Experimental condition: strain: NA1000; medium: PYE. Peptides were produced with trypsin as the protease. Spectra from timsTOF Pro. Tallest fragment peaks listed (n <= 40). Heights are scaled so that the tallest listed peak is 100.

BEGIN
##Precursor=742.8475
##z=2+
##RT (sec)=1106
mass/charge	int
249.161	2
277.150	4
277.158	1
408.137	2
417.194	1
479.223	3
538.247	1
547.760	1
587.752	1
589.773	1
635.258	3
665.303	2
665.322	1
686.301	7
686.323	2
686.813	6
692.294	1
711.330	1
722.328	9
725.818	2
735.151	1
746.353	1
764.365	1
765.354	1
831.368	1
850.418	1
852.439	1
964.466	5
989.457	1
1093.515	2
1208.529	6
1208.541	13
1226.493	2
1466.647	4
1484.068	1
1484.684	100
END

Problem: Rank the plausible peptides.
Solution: IYDENKGWTC[Carbamidomethyl]AK [0.99]

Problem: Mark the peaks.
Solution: 249.16 is a2, 277.16 is b2, 408.14 is internal-YDE, 479.22 is y4, 538.25 is y9-H2O²⁺, 635.26 is b5, 665.30 is y5, 686.30 is y11²⁺, 722.33 is y6, 850.42 is y7, 964.47 is y8, 1093.52 is y9, 1208.54 is y10, 1484.68 is parent